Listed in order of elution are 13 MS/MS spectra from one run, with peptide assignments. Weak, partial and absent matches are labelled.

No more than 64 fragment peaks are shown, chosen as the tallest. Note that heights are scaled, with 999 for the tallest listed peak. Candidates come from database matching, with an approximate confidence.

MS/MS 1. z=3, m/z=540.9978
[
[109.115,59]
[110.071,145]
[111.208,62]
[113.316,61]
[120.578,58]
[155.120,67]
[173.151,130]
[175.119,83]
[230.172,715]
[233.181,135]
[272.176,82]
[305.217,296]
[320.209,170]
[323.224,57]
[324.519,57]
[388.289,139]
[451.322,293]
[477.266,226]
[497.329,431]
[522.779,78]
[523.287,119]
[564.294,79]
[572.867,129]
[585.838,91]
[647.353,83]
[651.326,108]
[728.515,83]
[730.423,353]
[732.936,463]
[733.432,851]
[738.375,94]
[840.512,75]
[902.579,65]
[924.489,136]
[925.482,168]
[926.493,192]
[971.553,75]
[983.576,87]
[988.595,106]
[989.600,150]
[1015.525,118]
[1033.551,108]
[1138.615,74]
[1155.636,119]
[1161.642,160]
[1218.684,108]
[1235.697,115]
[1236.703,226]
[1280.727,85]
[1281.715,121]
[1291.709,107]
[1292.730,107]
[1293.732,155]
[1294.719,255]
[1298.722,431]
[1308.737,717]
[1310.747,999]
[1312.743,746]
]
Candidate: [TMTpro]-GDSSSK[TMTpro]K[TMTpro], probability 90%
Chemical formula: C51[13C]21H124N12[15N]6O22
Matched intensity: 11%
Peak identities:
305.217,intact tag
451.322,y1
477.266,b2
564.294,b3
572.867,y5^2+
585.838,b6^2+
651.326,b4

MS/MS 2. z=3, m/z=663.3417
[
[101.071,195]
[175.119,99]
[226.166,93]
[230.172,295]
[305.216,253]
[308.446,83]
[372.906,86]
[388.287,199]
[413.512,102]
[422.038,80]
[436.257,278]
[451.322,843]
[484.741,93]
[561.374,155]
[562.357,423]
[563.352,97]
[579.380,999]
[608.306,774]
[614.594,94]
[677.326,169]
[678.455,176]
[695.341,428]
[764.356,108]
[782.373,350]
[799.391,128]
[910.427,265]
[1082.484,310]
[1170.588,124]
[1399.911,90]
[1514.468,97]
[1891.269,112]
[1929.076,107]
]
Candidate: [TMTpro]-MGDSSQGDNNVQK[TMTpro], probability 99%
Chemical formula: C68[13C]14H136N20[15N]4O30S
Matched intensity: 76%
Peak identities:
101.071,immonium Q
226.166,y1^2+
305.216,intact tag
436.257,b1
451.322,y1
561.374,y2-H2O
562.357,y2-NH3
579.380,y2
608.306,b3
677.326,b4-H2O
678.455,y3
695.341,b4
764.356,b5-H2O
782.373,b5
910.427,b6
1082.484,b8

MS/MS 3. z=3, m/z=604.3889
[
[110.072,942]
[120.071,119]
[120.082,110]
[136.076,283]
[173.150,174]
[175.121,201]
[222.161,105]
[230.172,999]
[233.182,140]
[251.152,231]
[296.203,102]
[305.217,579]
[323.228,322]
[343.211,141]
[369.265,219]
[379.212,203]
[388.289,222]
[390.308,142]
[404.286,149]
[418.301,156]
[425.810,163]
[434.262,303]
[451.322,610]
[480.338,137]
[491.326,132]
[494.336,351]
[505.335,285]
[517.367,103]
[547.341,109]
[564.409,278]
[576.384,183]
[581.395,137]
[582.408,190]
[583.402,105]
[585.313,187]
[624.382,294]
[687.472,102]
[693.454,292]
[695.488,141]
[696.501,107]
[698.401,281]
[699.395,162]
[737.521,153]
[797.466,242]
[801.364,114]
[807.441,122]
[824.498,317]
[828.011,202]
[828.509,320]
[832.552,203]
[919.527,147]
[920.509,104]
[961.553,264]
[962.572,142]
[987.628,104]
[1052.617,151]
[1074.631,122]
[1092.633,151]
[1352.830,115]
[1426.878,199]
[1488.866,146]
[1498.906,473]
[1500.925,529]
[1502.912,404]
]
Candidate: [TMTpro]-K[TMTpro]LHMELK[TMTpro], probability 99%
Chemical formula: C64[13C]21H146N14[15N]6O19S
Matched intensity: 31%
Peak identities:
110.072,immonium H
305.217,intact tag
369.265,b1^2+
425.810,b2^2+
451.322,y1
494.336,b3^2+
564.409,y2
624.382,b5^2+
693.454,y3
737.521,b1
824.498,y4
961.553,y5
1074.631,y6

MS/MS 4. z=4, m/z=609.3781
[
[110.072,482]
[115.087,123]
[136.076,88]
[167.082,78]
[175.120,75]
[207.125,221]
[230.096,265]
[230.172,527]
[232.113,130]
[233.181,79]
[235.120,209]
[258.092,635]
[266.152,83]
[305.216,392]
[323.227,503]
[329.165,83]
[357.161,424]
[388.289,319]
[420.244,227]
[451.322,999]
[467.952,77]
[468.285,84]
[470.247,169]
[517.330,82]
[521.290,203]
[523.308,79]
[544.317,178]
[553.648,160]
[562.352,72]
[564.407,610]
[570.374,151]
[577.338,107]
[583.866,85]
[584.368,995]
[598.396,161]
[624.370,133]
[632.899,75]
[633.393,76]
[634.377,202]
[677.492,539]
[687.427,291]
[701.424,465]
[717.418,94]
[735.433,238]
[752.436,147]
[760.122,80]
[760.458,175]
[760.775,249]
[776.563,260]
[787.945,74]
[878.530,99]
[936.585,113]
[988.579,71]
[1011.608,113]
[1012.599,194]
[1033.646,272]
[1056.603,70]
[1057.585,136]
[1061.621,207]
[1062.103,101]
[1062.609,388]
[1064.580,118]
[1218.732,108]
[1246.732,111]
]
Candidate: [TMTpro]-DTLTK[TMTpro]PHPC[Carbamidomethyl]VLLK[TMTpro], probability 99%
Chemical formula: C92[13C]21H191N21[15N]6O28S
Matched intensity: 59%
Peak identities:
110.072,immonium H
207.125,internal PH-CO
230.096,internal PC[Carbamidomethyl]-CO
235.120,internal PH
258.092,internal PC[Carbamidomethyl]
305.216,intact tag
357.161,internal PC[Carbamidomethyl]V
420.244,b1
451.322,y1
467.952,b7^3+
468.285,b7^3+ 13C
470.247,internal PC[Carbamidomethyl]VL
517.330,y6^2+
521.290,b2
553.648,b9^3+
564.407,y2
577.338,y7-NH3^2+
584.368,b5^2+
624.370,b11^3+
632.899,b6^2+
634.377,b3
677.492,y3
701.424,b7^2+
717.418,b4-H2O
776.563,y4
936.585,y5
1033.646,y6

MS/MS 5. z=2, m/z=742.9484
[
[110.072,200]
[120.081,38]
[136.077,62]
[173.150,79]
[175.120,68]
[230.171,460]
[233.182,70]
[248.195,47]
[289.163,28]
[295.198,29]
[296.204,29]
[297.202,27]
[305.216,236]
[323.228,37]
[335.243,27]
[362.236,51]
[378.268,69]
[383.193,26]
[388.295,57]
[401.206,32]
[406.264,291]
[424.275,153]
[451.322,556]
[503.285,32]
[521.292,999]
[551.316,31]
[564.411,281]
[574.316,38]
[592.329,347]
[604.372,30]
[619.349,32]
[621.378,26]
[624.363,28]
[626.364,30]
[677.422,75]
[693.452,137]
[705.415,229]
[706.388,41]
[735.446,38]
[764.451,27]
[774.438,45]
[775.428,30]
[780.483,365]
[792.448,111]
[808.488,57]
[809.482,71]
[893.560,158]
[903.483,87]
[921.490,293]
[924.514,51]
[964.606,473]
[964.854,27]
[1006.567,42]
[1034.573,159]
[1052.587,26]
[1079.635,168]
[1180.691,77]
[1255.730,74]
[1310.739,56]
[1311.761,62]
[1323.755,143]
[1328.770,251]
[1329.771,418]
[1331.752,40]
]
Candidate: [TMTpro]-GEITSEIK[TMTpro], probability 99%
Chemical formula: C53[13C]14H115N11[15N]4O21
Matched intensity: 32%
Peak identities:
305.216,intact tag
362.236,b1
451.322,y1
564.411,y2
604.372,b3
677.422,a4
693.452,y3
705.415,b4
764.451,a5
774.438,b5-H2O
780.483,y4
792.448,b5
903.483,b6-H2O
921.490,b6
1034.573,b7

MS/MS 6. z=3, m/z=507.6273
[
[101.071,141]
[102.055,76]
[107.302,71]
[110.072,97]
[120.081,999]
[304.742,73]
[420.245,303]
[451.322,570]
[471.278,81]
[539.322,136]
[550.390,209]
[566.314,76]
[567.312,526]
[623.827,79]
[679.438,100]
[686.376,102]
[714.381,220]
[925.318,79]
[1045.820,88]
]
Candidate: [TMTpro]-DFFQEVK[TMTpro], probability 99%
Chemical formula: C59[13C]14H111N11[15N]4O19
Matched intensity: 81%
Peak identities:
101.071,immonium Q
102.055,immonium E
120.081,immonium F
420.245,b1
451.322,y1
539.322,a2
550.390,y2
567.312,b2
679.438,y3
714.381,b3

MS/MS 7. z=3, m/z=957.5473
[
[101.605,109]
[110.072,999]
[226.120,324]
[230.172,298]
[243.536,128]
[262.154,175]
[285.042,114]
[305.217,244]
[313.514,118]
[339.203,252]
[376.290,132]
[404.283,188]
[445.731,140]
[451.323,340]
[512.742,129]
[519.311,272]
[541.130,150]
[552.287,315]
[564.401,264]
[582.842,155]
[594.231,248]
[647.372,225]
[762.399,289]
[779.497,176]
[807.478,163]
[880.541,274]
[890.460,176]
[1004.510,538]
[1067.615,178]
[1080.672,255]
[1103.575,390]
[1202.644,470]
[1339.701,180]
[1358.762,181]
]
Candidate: [TMTpro]-VDQDQNVVHPQLLSLTSQLK[TMTpro], probability 99%
Chemical formula: C114[13C]14H214N30[15N]4O39
Matched intensity: 70%
Peak identities:
110.072,immonium H
226.120,internal PQ
305.217,intact tag
339.203,internal PQL
376.290,a1
404.283,b1
451.323,y1
519.311,b2
564.401,y2
647.372,b3
762.399,b4
779.497,y4
880.541,y5
890.460,b5
1004.510,b6
1080.672,y7
1103.575,b7
1202.644,b8
1339.701,b9

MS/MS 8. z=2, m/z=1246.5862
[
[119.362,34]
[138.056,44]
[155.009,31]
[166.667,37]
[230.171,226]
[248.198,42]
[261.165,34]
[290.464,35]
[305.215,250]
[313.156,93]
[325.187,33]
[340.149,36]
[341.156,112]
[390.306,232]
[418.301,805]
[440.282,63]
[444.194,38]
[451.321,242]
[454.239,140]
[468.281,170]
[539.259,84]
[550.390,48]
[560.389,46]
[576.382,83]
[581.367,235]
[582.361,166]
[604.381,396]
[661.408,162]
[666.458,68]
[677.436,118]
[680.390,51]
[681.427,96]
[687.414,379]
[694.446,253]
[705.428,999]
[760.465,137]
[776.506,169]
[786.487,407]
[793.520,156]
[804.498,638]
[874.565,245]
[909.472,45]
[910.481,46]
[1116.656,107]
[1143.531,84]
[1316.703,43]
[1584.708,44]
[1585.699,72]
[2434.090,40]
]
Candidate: [TMTpro]-IFDNDPTQDEMTLEGGSYR, probability 60%
Peak identities:
305.215,intact tag
390.306,a1
418.301,b1
539.259,y5
680.390,b3
909.472,b5
910.481,b5 13C

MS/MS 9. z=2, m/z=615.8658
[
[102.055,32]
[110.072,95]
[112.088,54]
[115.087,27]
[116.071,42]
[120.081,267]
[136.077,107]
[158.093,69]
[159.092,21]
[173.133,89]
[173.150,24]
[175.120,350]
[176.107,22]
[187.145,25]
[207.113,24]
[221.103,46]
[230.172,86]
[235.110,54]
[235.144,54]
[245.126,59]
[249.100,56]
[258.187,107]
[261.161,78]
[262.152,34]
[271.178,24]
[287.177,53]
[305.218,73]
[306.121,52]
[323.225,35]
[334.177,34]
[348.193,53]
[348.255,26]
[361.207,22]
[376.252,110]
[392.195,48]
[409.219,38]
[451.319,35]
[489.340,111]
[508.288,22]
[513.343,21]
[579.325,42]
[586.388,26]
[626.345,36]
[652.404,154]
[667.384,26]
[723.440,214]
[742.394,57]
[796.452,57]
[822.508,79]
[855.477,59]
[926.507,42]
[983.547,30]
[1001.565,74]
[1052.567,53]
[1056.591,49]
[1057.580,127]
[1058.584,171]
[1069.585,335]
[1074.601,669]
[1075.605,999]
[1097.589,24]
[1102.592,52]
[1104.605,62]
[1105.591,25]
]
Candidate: [TMTpro]-ALYAVFSR, probability 99%
Chemical formula: C52[13C]7H92N12[15N]2O14
Matched intensity: 35%
Peak identities:
112.088,immonium R-NH3
120.081,immonium F
136.077,immonium Y
158.093,y1-NH3
175.120,y1
245.126,y2-NH3
262.152,y2
305.218,intact tag
334.177,internal YAV
348.193,internal LYA
348.255,a1
376.252,b1
392.195,y3-NH3
409.219,y3
489.340,b2
508.288,y4
579.325,y5
652.404,b3
723.440,b4
742.394,y6
822.508,b5
855.477,y7
1056.591,b7

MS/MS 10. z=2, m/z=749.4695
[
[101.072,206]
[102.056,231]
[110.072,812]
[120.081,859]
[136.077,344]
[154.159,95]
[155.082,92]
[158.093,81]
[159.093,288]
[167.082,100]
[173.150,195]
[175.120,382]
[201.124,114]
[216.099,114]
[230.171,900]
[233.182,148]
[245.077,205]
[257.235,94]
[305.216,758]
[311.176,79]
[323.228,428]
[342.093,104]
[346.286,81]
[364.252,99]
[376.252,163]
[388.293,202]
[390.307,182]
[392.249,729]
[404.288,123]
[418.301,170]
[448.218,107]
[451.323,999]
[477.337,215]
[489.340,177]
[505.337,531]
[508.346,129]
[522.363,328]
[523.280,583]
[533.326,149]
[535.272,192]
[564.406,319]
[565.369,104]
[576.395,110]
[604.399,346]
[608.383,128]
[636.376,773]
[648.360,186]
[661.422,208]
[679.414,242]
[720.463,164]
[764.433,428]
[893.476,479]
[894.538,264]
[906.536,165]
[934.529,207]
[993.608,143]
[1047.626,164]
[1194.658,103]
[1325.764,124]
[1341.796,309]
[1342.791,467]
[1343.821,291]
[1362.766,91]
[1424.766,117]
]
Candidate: [TMTpro]-SLVGSWLK[TMTpro], probability 98%
Chemical formula: C58[13C]14H118N12[15N]4O17
Matched intensity: 31%
Peak identities:
159.093,immonium W
305.216,intact tag
364.252,a1
392.249,b1
451.323,y1
477.337,a2
505.337,b2
564.406,y2
576.395,a3
604.399,b3
661.422,b4
894.538,y5
906.536,a6
934.529,b6
993.608,y6
1047.626,b7

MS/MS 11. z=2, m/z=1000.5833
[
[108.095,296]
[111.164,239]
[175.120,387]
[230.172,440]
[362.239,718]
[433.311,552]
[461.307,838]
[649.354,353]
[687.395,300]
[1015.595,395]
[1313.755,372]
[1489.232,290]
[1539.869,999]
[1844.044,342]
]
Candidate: [TMTpro]-GVPEAQVAQTALSGLVR, probability 90%
Chemical formula: C81[13C]7H151N23[15N]2O27
Matched intensity: 70%
Peak identities:
175.120,y1
362.239,b1
433.311,a2
461.307,b2
687.395,b4
1015.595,y10
1313.755,y13
1539.869,y15

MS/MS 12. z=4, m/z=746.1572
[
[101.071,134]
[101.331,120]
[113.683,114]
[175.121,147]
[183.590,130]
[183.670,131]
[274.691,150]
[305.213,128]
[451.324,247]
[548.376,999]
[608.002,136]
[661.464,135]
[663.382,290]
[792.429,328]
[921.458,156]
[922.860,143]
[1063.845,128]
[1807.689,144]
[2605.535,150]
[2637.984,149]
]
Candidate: [TMTpro]-MNLEEQSQQQENLMLSILPK[TMTpro], probability 90%
Chemical formula: C116[13C]14H219N29[15N]4O41S2
Matched intensity: 60%
Peak identities:
101.071,immonium Q
274.691,y2^2+
451.324,y1
548.376,y2
661.464,y3
663.382,b3
792.429,b4
921.458,b5

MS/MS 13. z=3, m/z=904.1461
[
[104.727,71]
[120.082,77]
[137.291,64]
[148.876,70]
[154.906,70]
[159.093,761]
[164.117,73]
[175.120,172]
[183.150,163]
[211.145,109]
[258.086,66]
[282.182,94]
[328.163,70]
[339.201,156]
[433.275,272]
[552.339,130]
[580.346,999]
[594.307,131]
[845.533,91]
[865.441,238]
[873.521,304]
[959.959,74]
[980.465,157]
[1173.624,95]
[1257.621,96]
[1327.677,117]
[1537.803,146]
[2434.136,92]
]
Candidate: [TMTpro]-GAFPPVWNPLAYLDYNNLWR, probability 90%
Chemical formula: C125[13C]7H185N29[15N]2O31
Matched intensity: 73%
Peak identities:
120.082,immonium F
159.093,immonium W
175.120,y1
183.150,internal PL-CO
211.145,internal PL
282.182,internal PLA
433.275,b2
580.346,b3
594.307,internal PPVWN
865.441,y6
873.521,b6
980.465,y7
1537.803,y12

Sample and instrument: Material from Mus musculus was analysed. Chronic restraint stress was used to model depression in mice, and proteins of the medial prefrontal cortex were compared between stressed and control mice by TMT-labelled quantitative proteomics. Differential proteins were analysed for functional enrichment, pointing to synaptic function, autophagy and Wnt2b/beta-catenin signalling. Digestion protease: trypsin. Acquisition instrument: Orbitrap Fusion Lumos.